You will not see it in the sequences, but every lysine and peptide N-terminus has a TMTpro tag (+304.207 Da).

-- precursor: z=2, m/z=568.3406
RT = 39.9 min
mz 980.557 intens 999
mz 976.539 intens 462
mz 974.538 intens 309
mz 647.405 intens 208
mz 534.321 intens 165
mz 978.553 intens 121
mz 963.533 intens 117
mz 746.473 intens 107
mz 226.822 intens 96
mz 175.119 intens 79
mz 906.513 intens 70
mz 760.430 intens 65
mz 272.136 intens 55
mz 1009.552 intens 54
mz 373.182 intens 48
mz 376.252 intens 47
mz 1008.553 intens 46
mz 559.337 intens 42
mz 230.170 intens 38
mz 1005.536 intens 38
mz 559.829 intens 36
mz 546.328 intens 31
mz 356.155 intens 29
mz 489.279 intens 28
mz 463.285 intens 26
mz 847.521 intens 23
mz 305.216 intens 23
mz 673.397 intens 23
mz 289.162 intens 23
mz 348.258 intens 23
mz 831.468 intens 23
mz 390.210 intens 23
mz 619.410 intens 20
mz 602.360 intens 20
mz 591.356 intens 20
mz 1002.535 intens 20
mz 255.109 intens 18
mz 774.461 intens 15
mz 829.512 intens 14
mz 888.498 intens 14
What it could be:
* ASAIVTNR (high)
Modifications: only the fixed ones
Elemental formula: C42[13C]7H87N13[15N]2O15
Intensity explained: 30%
Order not shown by the fragments: none
Peaks accounted for: 175.119 [y1], 272.136 [y2-NH3], 289.162 [y2], 305.216 [whole tag], 348.258 [a1], 373.182 [y3-NH3], 376.252 [b1], 390.210 [y3], 463.285 [b2], 489.279 [y4], 534.321 [b3], 559.337 [precursor-H2O++], 559.829 [precursor-NH3++], 602.360 [y5], 619.410 [a4], 647.405 [b4], 673.397 [y6], 746.473 [b5], 760.430 [y7], 829.512 [b6-H2O], 847.521 [b6]

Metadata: Digested with trypsin. Run on Orbitrap Fusion Lumos.